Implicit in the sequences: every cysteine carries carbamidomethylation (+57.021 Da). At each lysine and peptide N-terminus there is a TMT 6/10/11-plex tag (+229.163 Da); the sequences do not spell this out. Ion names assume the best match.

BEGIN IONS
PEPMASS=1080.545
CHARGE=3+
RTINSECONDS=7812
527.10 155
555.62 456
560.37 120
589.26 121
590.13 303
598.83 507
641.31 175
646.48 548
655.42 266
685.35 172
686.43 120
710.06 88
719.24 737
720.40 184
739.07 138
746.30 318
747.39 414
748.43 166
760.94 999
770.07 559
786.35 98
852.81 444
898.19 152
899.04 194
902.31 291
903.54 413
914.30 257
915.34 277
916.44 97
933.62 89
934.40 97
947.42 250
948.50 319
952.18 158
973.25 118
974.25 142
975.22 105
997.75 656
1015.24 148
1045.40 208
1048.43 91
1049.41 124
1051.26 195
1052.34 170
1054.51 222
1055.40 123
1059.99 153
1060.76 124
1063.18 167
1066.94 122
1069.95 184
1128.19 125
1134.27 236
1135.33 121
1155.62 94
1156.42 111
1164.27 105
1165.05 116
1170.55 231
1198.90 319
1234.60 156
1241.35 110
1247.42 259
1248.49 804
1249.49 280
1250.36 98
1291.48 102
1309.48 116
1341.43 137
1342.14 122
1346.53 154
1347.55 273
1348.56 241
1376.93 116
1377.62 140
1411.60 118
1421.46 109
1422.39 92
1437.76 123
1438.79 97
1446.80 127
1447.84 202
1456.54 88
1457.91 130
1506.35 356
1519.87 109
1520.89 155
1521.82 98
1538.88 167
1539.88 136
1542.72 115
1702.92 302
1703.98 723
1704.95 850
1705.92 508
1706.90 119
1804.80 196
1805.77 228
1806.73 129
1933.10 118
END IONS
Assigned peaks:
mz,ion
560.37,y6+
746.30,y7+ +W
973.25,y10+ +AGV
1346.53,y13+ +VNC
1702.92,y16+ +PCV
1066.94,y20++
852.81,y24+++
1456.54,y28++
685.35,b5+
786.35,b6+ +T
914.30,b7+ +Q
719.24,b12++
898.19,b15++ +TPC
1134.27,b19++
902.31,y9+ or y17++
947.42,b16++ or y27+++
1247.42,y12+ or b22++
Rank 1: VAGVETQHGSIQTPCVVNCAGVWASAVGR
Reliability: 0.99
Mods: only the fixed ones | Matched intensity: 18% | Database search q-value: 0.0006 | Source protein: Sarcosine dehydrogenase, mitochondrial (SARDH, Q9UL12) | Protein's organism: Homo sapiens | Order not fixed by the main ion series: A2-E5, H8-G9, S10-Q12, P14-C15, V17-C19, A20-V22, A24-R29

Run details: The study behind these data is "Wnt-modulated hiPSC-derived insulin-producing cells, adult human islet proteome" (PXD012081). Organism(s): Homo sapiens. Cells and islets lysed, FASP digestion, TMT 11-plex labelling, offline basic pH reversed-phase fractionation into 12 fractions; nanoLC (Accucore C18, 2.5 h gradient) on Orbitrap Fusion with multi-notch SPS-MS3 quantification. Protein digestion was performed with trypsin. Instrument: Orbitrap Fusion (fragmentation by CID). Fragment masses are of low resolution, good to about 0.5 m/z.